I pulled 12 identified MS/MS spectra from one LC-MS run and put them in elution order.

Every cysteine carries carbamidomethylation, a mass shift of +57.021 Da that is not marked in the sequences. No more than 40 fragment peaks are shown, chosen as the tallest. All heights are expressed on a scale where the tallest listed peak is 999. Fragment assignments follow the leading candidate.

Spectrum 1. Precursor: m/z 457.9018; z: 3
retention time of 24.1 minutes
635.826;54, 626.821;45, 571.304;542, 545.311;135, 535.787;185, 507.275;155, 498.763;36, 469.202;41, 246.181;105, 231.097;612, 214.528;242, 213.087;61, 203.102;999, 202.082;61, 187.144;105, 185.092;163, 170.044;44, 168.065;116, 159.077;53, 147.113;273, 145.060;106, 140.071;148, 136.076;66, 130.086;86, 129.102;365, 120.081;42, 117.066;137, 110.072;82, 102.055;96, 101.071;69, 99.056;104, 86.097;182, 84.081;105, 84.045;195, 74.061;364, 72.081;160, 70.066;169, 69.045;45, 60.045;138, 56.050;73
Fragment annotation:
immonium P: 70.066
immonium V: 72.081
y1^2: 74.061
immonium E-H2O: 84.045
immonium K-NH3: 84.081
immonium E: 102.055
y1-H2O: 129.102
y1-NH3: 130.086
y1: 147.113
a2: 203.102
b2-H2O: 213.087
b2: 231.097
y2: 246.181
y9-NH3^2: 498.763
y9^2: 507.275
y10^2: 535.787
y5: 545.311
y11^2: 571.304
y12-H2O^2: 626.821
y12^2: 635.826
Top candidate: TEAGPNEKPAMVK - 99%

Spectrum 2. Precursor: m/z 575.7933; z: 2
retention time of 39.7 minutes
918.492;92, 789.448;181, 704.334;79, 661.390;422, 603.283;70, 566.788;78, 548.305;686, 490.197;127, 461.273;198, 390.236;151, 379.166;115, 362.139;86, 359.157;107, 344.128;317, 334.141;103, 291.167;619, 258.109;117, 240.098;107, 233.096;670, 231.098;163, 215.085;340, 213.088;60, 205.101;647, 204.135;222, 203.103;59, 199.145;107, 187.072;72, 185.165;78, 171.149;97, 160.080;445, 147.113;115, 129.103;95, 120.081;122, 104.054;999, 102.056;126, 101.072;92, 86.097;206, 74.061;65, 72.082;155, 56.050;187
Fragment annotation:
immonium V: 72.082
immonium T: 74.061
immonium L/I: 86.097
immonium Q: 101.072
immonium E: 102.056
immonium M: 104.054
y1-H2O: 129.103
y1: 147.113
internal TE-CO: 203.103
y2: 204.135
a2: 205.101
internal TE-H2O: 213.088
b2-H2O: 215.085
internal TE: 231.098
b2: 233.096
internal EQ-H2O: 240.098
internal EQ: 258.109
y3: 291.167
a3: 334.141
b3-H2O: 344.128
internal TEQ: 359.157
b3: 362.139
y4: 390.236
y5: 461.273
b4: 490.197
y6: 548.305
p-H2O^2: 566.788
b5: 603.283
y7: 661.390
y8: 789.448
y9: 918.492
Top candidate: MTEQLSAVSGK - 99%

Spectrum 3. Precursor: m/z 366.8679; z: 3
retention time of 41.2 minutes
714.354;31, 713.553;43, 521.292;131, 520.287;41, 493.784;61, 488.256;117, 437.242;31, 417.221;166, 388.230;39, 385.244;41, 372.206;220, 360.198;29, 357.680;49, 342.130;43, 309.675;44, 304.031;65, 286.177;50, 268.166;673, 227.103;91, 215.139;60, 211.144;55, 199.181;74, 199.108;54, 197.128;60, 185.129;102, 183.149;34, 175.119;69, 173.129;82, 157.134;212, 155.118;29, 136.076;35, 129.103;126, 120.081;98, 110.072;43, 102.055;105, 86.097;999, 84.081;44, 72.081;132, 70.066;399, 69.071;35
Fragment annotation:
immonium P: 70.066
immonium V: 72.081
immonium L/I: 86.097
immonium E: 102.055
a2: 157.134
y1: 175.119
b2: 185.129
internal VP: 197.128
internal PE-CO: 199.108
internal LT: 215.139
internal PE: 227.103
b3-H2O: 268.166
b3: 286.177
y7^2: 357.680
y3: 360.198
b4: 385.244
y4: 417.221
y5: 488.256
y7: 714.354
Top candidate: ALTVPEAGGQR - 99%

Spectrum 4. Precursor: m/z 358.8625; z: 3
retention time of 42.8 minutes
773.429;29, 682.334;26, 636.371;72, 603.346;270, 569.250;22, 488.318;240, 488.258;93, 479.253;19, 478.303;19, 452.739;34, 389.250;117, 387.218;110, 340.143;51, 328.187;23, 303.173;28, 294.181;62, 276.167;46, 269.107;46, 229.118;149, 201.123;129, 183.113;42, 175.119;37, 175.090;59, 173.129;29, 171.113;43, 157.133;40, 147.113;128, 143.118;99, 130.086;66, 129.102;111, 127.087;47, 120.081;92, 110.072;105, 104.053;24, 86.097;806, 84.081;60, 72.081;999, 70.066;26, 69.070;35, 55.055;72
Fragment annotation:
immonium V: 72.081
immonium K-NH3: 84.081
immonium L/I: 86.097
immonium M: 104.053
immonium H: 110.072
immonium F: 120.081
y1-H2O: 129.102
y1-NH3: 130.086
a2: 143.118
y1: 147.113
b2: 171.113
internal MH: 269.107
y2: 294.181
internal AMH: 340.143
y7^2: 387.218
y8^2: 452.739
y4: 478.303
y9-H2O^2: 479.253
y9^2: 488.258
y6: 636.371
y7: 773.429
Top candidate: VAMHSAALFK - 99%

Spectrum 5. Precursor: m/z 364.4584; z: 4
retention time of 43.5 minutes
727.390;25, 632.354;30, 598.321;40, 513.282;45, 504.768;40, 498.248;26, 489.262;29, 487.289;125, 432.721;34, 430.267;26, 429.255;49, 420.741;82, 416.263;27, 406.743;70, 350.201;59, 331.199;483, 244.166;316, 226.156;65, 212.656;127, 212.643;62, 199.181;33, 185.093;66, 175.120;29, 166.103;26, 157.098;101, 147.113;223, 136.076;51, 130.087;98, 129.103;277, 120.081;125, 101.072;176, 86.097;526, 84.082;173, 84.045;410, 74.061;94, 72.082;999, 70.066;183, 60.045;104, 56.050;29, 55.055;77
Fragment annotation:
immonium S: 60.045
immonium P: 70.066
immonium V: 72.082
y1^2: 74.061
immonium Q-NH3: 84.045
immonium K-NH3: 84.082
immonium L/I: 86.097
immonium Q: 101.072
immonium F: 120.081
y1-H2O: 129.103
y1-NH3: 130.087
y1: 147.113
y3-H2O^2: 157.098
y3^2: 166.103
internal SP: 185.093
y2-H2O: 226.156
y2: 244.166
y3: 331.199
b7^2: 420.741
y4: 430.267
y5: 487.289
internal FHNV: 498.248
b9-NH3^2: 504.768
b9^2: 513.282
y6-NH3: 598.321
b6: 727.390
Top candidate: TKFHNVLQGVSPK - 99%

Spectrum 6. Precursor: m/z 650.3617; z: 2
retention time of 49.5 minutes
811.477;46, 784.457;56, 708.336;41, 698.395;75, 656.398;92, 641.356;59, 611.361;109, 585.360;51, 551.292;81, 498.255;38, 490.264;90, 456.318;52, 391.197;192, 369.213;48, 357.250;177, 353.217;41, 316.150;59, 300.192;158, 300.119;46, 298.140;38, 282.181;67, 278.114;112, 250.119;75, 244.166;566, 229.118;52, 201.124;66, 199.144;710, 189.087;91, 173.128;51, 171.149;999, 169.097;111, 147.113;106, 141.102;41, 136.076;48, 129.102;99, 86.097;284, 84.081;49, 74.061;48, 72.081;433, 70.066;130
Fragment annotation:
immonium P: 70.066
immonium V: 72.081
immonium T: 74.061
immonium K-NH3: 84.081
immonium L/I: 86.097
y1-H2O: 129.102
y1: 147.113
a2: 171.149
internal VT-CO: 173.128
internal TS: 189.087
b2: 199.144
internal VT: 201.124
internal EV: 229.118
y2: 244.166
b3-H2O: 282.181
b3: 300.192
y3: 357.250
b4-H2O: 369.213
y4: 456.318
b5-H2O: 498.255
y10^2: 551.292
y5: 585.360
p-H2O^2: 641.356
y6: 656.398
y7: 784.457
Top candidate: VVTSEQAEVLPK - 99%

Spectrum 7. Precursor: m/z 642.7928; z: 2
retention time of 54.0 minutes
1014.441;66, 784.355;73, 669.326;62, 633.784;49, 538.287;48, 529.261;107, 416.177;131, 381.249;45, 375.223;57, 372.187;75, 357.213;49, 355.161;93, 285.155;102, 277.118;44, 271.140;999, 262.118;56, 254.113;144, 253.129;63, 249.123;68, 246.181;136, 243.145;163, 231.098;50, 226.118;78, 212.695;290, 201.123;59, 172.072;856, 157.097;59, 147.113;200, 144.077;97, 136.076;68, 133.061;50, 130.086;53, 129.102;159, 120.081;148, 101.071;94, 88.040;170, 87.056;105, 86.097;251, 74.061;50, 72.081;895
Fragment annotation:
immonium V: 72.081
immonium T: 74.061
a1: 87.056
immonium D: 88.040
y1-H2O: 129.102
y1-NH3: 130.086
immonium Y: 136.076
a2: 144.077
y1: 147.113
internal GV: 157.097
b2: 172.072
internal VT: 201.123
internal TE: 231.098
a3: 243.145
y2: 246.181
b3-H2O: 253.129
b3-NH3: 254.113
b3: 271.140
b4-NH3: 355.161
y3-H2O: 357.213
b4: 372.187
y3: 375.223
y4: 538.287
p-H2O^2: 633.784
y5: 669.326
y6: 784.355
y8: 1014.441
Top candidate: NGVTEDMYEVK - 99%

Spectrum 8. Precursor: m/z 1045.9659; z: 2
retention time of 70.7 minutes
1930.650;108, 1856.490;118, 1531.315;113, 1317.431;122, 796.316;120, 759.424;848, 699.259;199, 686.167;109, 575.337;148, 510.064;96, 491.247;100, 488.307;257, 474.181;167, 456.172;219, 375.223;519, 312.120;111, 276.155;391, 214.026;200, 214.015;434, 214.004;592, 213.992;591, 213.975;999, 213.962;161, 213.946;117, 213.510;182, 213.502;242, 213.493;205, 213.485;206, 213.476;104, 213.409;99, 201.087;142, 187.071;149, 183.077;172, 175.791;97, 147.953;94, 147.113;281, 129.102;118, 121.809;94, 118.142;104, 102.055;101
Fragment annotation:
a1: 102.055
y1-H2O: 129.102
y1: 147.113
b2-H2O: 183.077
b2: 201.087
y2: 276.155
b3-H2O: 312.120
y3: 375.223
b5-H2O: 456.172
b5: 474.181
y4: 488.307
y5: 575.337
b7-H2O: 699.259
y7: 759.424
Top candidate: EAEGSNEDELEEPSSLVEK - 90%

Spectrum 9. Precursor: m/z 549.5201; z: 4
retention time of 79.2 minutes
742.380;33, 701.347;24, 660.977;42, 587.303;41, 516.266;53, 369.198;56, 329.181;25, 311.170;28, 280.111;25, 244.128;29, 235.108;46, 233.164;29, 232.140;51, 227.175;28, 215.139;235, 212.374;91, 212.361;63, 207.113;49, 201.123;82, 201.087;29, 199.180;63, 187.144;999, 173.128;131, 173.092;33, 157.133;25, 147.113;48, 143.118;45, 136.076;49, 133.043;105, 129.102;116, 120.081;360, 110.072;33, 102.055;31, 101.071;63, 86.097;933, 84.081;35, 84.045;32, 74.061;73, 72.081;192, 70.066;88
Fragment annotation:
a1: 74.061
immonium E-H2O: 84.045
immonium K-NH3: 84.081
immonium L/I: 86.097
immonium E: 102.055
immonium H: 110.072
immonium F: 120.081
immonium C(cam): 133.043
internal AE-CO: 173.092
a2: 187.144
internal II-CO: 199.180
internal AE: 201.087
internal FS-CO: 207.113
b2: 215.139
internal II: 227.175
y2: 232.140
internal FS: 235.108
internal DK: 244.128
y3: 369.198
y4: 516.266
y5: 587.303
y17^3: 660.977
y6: 701.347
Top candidate: TIAEDKTDIICFSNAFHGR - 90%

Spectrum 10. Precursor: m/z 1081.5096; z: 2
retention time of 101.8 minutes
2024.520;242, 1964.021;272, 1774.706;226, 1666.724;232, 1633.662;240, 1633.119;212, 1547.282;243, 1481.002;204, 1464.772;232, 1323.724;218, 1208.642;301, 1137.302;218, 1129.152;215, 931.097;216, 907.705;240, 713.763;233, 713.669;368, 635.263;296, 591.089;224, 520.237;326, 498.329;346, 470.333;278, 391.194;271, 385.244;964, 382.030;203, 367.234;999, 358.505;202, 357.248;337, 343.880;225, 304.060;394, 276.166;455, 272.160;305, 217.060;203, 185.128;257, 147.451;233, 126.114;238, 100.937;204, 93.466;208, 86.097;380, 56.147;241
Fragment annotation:
immonium L/I: 86.097
b2: 185.128
b3: 272.160
y2: 276.166
a4: 357.248
b4-H2O: 367.234
b4: 385.244
y3: 391.194
a5: 470.333
b5: 498.329
y4: 520.237
y5: 635.263
Top candidate: ALSLITDNLNEDDLDEDTR - 90%

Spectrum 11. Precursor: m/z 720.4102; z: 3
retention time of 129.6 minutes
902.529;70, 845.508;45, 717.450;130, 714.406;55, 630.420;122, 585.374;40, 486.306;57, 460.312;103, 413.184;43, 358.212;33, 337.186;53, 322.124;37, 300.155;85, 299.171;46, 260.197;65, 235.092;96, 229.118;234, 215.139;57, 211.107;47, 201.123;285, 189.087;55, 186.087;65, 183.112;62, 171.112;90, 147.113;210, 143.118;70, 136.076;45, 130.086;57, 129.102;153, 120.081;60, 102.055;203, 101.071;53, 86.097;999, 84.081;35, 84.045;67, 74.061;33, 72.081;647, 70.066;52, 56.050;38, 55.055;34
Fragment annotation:
immonium P: 70.066
immonium V: 72.081
y1^2: 74.061
immonium E-H2O: 84.045
immonium K-NH3: 84.081
immonium L/I: 86.097
immonium Q: 101.071
a1: 102.055
immonium F: 120.081
y1-H2O: 129.102
y1-NH3: 130.086
internal VA-CO: 143.118
y1: 147.113
internal VA: 171.112
internal GQ: 186.087
a2: 201.123
b2-H2O: 211.107
b2: 229.118
y2: 260.197
internal LGQ: 299.171
b3: 300.155
internal PFL: 358.212
b4-H2O: 413.184
y4: 460.312
internal KPFL: 486.306
y6: 630.420
p-H2O^3: 714.406
y7: 717.450
y8: 845.508
y9: 902.529
Top candidate: EVAMKPFLVELGQSGISLIK - 90%

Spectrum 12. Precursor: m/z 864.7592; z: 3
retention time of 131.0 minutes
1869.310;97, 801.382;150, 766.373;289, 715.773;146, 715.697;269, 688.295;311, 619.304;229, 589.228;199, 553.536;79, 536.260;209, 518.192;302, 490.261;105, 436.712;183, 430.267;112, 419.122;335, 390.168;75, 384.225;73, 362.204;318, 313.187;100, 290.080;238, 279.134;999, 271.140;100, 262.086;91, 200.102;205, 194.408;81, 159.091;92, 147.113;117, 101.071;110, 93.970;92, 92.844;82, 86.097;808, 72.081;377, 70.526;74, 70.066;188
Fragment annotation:
immonium V: 72.081
immonium L/I: 86.097
immonium Q: 101.071
y1: 147.113
internal AQ: 200.102
a2: 262.086
internal AQA: 271.140
b2: 290.080
internal LAQ: 313.187
y3: 362.204
internal LAQA: 384.225
b3: 419.122
y4: 490.261
b4: 518.192
b5: 589.228
y5: 619.304
b6: 688.295
y6: 766.373
b7: 801.382
Top candidate: CEEVAVLAQALNGTEGAIFEQNTK - 90%

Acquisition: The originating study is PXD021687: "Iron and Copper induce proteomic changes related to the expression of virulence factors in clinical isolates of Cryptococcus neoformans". In terms of species, the sample is from Cryptococcus neoformans VNI. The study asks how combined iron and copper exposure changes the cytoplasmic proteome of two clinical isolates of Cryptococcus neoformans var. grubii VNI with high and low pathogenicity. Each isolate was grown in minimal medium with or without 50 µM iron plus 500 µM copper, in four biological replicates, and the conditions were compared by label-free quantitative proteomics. Sample conditions: strain: clinical isolate 2807 (VNI); material: cytoplasmic protein extract of yeast cells; medium: minimal medium. Peptides were generated by digestion with trypsin. Analysis was carried out on Q Exactive HF.